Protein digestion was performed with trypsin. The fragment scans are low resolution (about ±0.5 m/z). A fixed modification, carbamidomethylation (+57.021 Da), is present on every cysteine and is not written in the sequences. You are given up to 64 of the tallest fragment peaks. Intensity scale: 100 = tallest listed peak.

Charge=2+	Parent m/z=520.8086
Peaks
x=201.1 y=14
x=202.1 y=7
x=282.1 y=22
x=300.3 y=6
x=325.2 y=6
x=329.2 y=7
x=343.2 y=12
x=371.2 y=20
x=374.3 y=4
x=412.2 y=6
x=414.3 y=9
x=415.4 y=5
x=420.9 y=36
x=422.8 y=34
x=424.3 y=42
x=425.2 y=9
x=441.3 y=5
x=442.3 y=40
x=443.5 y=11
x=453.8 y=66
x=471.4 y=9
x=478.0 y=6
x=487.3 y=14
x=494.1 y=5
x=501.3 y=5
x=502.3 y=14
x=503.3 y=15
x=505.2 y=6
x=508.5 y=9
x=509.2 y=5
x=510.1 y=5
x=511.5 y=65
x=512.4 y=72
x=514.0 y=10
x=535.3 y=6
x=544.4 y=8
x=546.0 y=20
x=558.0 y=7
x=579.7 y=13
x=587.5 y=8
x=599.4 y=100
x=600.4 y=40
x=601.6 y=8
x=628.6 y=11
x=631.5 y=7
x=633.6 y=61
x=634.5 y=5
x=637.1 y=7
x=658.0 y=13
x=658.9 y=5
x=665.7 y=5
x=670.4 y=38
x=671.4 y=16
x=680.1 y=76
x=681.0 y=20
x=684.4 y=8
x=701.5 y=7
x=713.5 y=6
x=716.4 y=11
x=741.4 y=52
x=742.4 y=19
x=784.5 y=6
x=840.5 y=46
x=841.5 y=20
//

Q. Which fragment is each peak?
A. 201.1 = b2+, 282.1 = b3-H2O+, 343.2 = a4+, 371.2 = b4+, 414.3 = a5+, 420.9 = y8++, 424.3 = b5-H2O+, 425.2 = b5-H2O+ isotope, 442.3 = b5+, 471.4 = y9++, 502.3 = y4+, 599.4 = y5+, 600.4 = y5+ isotope, 670.4 = y6+, 671.4 = y6+ isotope, 741.4 = y7+, 742.4 = y7+ isotope, 840.5 = y8+, 841.5 = y8+ isotope

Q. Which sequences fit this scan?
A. VTVAAPLVDR (0.99)

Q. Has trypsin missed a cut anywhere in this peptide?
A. No missed cleavages.

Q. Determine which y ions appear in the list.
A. y4, y5, y6, y7, y8 and y9.

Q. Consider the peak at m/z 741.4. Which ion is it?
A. It is y7+ at m/z 741.4: the last 7 residues (AAPLVDR), charge 1+.

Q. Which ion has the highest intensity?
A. At m/z 599.4: y5+, corresponding to the last 5 residues (PLVDR), charge 1+.